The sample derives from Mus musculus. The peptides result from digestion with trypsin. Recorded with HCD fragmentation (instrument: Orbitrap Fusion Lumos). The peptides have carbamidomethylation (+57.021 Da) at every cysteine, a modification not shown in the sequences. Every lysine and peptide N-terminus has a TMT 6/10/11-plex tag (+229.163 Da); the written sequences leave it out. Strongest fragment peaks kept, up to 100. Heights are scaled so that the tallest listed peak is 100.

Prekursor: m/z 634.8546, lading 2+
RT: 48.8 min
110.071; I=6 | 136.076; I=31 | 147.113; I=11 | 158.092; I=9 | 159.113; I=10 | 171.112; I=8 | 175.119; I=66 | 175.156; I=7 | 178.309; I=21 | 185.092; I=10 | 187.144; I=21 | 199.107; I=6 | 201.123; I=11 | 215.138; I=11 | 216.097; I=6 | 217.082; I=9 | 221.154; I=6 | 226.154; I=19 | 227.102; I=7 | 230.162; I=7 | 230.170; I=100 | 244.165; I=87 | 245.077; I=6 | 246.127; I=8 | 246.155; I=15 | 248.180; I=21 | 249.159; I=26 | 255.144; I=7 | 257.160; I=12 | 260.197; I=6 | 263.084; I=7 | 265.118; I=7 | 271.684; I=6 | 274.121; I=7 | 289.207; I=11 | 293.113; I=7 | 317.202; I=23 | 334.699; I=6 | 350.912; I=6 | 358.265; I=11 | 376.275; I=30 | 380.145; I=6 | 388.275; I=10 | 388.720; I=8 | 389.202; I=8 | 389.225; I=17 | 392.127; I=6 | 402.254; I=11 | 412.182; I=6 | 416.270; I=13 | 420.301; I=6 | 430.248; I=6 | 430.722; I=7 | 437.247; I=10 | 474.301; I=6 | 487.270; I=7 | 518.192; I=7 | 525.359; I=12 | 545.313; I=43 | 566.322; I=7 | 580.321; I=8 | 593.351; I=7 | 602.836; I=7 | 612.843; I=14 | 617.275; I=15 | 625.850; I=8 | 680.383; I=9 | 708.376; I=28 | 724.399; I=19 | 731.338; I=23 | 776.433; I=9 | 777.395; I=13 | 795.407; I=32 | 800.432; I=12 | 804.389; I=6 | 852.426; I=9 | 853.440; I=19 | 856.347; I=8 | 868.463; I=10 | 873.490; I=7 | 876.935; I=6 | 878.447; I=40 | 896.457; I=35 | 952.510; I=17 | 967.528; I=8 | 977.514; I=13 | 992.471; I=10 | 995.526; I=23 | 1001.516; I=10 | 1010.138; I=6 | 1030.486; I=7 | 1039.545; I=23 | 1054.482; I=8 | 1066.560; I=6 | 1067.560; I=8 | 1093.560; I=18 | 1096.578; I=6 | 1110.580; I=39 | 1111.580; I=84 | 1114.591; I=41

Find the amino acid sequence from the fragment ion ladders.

Precursor (2+) at m/z 634.8546: neutral mass 1267.695 Da.

From a start of water plus a proton (19.018), the y ions read from the C-terminal end:
y1 175.119: +156.101 = R
y ion 474.301: +299.182 = a mass that would fit L/I + W
y ion 724.399: +250.098 = a mass that would fit S + Y
y ion 853.440: +129.041 = E
y ion 952.510: +99.070 = V
From the end of the y ladder to the whole peptide (MH+): 316.19 = S with the terminal +229.16

In the b series, reading runs from the N-terminus and begins at a proton (1.007):
b1 317.202: +316.195 = S with the terminal +229.16
b2 416.270: +99.068 = V
b3 545.313: +129.043 = E
b4 708.376: +163.063 = Y
b5 795.407: +87.031 = S
b6 896.457: +101.050 = T
b7 995.526: +99.069 = V
MH+ minus water minus the last b ion: 255.17 = a mass that would fit R + V

Across the two ladders, b 995.526 to the complement of y 175.119: 99.06 = V

matched_peptide = SVEYSTVVR; calculated_mass = 1267.698 Da.

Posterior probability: 0.99
Labelled peaks:
  136.076 imm Y
  158.092 y(1)-17
  175.119 y(1)
  230.170 tag ion
  257.160 y(2)-17
  289.207 a(1)
  317.202 b(1)
  380.145 EYS internal
  388.275 a(2)
  416.270 b(2)
  474.301 y(4)
  545.313 b(3)
  625.850 precursor-18^2
  680.383 a(4)
  708.376 b(4)
  724.399 y(6)
  777.395 b(5)-18
  795.407 b(5)
  853.440 y(7)
  868.463 a(6)
  878.447 b(6)-18
  896.457 b(6)
  952.510 y(8)
  967.528 a(7)
  977.514 b(7)-18
  995.526 b(7)